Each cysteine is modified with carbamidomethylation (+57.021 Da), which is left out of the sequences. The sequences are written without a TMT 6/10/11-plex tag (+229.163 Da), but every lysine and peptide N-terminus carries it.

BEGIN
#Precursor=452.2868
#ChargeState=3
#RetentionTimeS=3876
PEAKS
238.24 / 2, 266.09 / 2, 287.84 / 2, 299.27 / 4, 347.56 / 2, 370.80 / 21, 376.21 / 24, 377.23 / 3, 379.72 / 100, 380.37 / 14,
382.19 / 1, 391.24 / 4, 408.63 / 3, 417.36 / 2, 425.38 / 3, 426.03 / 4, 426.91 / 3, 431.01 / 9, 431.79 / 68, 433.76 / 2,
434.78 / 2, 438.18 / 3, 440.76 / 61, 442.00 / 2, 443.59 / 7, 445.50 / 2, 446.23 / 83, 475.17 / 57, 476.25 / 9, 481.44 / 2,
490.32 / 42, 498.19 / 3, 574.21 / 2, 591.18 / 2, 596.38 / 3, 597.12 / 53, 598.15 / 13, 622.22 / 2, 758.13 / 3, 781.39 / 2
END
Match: NPGVPSVVK, 99%
PTMs: only the fixed ones | Formula: C56[13C]8H109N13[15N]2O16 | Calculated monoisotopic mass: 1353.8386 Da | Bonds covered: 5 of 8 | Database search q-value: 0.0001 | Taxon: Mus musculus | Neutral mass: 1353.839 Da | Order not fixed by the main ion series: N1-G3, P5-S6
Fragment matches:
299.27,b(4)(2+)
370.80,y(5)-H2O(2+)
376.21,y(1)
377.23,y(1) M+1
379.72,y(5)(2+)
391.24,b(6)(2+)
431.79,b(7)-H2O(2+)
440.76,b(7)(2+)
446.23,parent-H2O(3+)
475.17,y(2)
476.25,y(2) M+1
490.32,b(8)(2+)
498.19,b(3)
574.21,y(3)
597.12,b(4)
598.15,b(4) M+1
781.39,b(6)

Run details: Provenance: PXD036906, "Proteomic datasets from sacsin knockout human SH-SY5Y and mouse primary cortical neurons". Sample species: Mus musculus. Proteolytic enzyme: trypsin. Peptide fragmentation: CID. MS2 resolution: low (0.5 m/z tolerance).